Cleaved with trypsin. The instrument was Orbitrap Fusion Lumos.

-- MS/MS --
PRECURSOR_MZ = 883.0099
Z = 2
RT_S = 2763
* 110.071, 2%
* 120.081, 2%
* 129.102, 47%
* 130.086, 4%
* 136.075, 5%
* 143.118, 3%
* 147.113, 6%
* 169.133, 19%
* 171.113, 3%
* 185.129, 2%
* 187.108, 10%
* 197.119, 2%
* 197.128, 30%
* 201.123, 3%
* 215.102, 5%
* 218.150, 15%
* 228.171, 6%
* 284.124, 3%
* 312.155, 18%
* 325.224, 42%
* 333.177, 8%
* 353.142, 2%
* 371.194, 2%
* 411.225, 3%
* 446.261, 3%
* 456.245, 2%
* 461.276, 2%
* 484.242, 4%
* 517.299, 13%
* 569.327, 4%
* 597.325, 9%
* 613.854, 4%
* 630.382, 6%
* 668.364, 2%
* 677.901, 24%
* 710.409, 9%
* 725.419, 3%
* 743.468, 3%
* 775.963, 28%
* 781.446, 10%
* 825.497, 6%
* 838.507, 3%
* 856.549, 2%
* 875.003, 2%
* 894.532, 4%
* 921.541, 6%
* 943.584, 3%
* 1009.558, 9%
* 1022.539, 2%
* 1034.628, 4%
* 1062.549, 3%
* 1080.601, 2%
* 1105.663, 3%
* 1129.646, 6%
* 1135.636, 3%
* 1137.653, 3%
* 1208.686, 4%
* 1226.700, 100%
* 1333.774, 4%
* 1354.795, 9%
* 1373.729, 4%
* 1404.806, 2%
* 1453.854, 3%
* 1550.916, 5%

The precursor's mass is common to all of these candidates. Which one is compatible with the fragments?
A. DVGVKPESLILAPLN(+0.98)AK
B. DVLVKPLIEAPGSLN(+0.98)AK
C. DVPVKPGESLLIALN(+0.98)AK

Answer: C (DVPVKPGESLLIALN(+0.98)AK).

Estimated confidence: high, 99%
Peak annotations:
- 129.102: y1-H2O
- 130.086: y1-NH3
- 147.113: y1
- 169.133: internal VP-CO
- 185.129: internal IA
- 187.108: a2
- 197.128: internal VP
- 201.123: y2-NH3
- 215.102: b2
- 218.150: y2
- 228.171: internal VK
- 284.124: internal PGE
- 312.155: b3
- 325.224: internal PVK
- 333.177: y3
- 371.194: internal ALN(+0.98)A
- 411.225: b4
- 446.261: y4
- 484.242: internal PGESL
- 517.299: y5
- 597.325: internal PGESLL
- 613.854: y12++
- 630.382: y6
- 677.901: y13++
- 743.468: y7
- 775.963: y15++
- 825.497: y16++
- 856.549: y8
- 943.584: y9
- 1129.646: y11
- 1135.636: b11
- 1208.686: y12-H2O
- 1226.700: y12
- 1354.795: y13
- 1453.854: y14
- 1550.916: y15